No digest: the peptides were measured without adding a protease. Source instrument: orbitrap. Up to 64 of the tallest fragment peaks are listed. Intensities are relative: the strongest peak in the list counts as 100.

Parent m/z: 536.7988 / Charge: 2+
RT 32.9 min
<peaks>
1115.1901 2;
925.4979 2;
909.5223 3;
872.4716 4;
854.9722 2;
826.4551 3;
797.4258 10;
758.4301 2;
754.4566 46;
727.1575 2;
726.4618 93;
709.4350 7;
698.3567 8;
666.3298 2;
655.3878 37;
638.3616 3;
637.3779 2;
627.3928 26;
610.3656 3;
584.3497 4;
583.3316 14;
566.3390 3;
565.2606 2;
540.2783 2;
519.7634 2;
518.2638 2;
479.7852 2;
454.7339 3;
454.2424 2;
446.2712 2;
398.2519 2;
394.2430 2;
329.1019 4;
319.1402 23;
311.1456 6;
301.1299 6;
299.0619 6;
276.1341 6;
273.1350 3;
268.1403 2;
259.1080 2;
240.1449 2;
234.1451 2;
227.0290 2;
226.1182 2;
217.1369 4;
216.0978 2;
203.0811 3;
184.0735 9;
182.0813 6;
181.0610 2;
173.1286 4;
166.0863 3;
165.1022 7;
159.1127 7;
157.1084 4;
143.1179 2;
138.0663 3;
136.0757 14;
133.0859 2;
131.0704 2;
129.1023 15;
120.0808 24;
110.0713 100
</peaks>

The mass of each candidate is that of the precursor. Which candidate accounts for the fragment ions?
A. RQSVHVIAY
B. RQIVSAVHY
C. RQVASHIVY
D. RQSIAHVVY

Final answer: B, RQIVSAVHY. Count the b and y ions that match: 1 for A, 6 for B, 1 for C and 1 for D.

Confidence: 99%
Interpreted peaks: 110.0713 -> immonium H, 136.0757 -> immonium Y, 182.0813 -> y1, 268.1403 -> b2-17, 301.1299 -> y2-18, 319.1402 -> y2, 398.2519 -> b3, 566.3390 -> b5-18, 584.3497 -> b5, 627.3928 -> a6, 637.3779 -> b6-18, 638.3616 -> b6-17, 655.3878 -> b6, 726.4618 -> a7, 754.4566 -> b7
Likely interfering peptide: FQVDHARSL (2+, m/z 536.78): 276.1341 -> b2, 446.2712 -> y4, 583.3316 -> y5, 698.3567 -> y6, 797.4258 -> y7